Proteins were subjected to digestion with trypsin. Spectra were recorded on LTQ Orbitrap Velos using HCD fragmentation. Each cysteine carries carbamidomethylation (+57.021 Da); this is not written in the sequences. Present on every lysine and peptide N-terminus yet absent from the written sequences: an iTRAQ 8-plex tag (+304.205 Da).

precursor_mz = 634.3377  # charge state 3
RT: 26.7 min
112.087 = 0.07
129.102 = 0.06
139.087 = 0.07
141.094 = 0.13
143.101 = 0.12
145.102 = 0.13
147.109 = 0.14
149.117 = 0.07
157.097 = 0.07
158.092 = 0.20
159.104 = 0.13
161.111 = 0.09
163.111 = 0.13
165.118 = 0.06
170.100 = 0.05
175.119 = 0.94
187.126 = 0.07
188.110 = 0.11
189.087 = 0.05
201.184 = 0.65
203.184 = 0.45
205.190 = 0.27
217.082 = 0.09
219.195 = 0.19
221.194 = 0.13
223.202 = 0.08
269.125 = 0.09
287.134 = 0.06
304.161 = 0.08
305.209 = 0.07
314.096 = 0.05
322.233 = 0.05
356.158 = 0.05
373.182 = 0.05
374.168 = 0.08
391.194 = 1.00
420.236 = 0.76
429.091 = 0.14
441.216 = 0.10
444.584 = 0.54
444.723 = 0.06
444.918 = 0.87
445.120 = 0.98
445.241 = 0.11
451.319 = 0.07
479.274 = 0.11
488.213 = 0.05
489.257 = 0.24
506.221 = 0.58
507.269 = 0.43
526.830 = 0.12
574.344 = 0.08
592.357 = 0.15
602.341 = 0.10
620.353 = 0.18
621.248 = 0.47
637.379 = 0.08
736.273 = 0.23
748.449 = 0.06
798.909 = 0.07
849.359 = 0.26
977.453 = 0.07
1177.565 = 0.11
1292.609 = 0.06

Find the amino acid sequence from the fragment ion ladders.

Converting the precursor at m/z 634.3377 (3+) to neutral mass gives 1899.991 Da.

y series from the C-terminal end, starting value H2O + H+ (19.018):
y1 175.119: +156.101 = R
y2 304.161: +129.042 = E
y3 391.194: +87.033 = S
y4 506.221: +115.027 = D
y5 621.248: +115.027 = D
y6 736.273: +115.025 = D
y7 849.359: +113.086 = L/I
Gap from the last y ion to MH+: 1051.64 = a gap of unknown composition

From the N-terminus, the b series, with one proton (1.007) as its origin:
b1 420.236: +419.229 = D with the terminal +304.21
b2 507.269: +87.033 = S
b3 620.353: +113.084 = L/I

Across the two ladders, b 620.353 to the complement of y 849.359: 432.29 = K(+304.21)

The matched peptide reads DSIKLDDDSER and has a calculated mass of 1900.000 Da. These steps cannot tell L from I.

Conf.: 0.99
Fragment annotation: imm R-NH3 at 112.087; y1-NH3 at 158.092; y1 at 175.119; int SE-CO at 189.087; int SE at 217.082; y2-NH3 at 287.134; y2 at 304.161; cleaved tag at 305.209; y3-H2O at 373.182; y3-NH3 at 374.168; y3 at 391.194; b1 at 420.236; a2 at 479.274; y4-H2O at 488.213; b2-H2O at 489.257; y4 at 506.221; b2 at 507.269; b4++ at 526.830; a3 at 592.357; b3-H2O at 602.341; b3 at 620.353; y5 at 621.248; y6 at 736.273; y7 at 849.359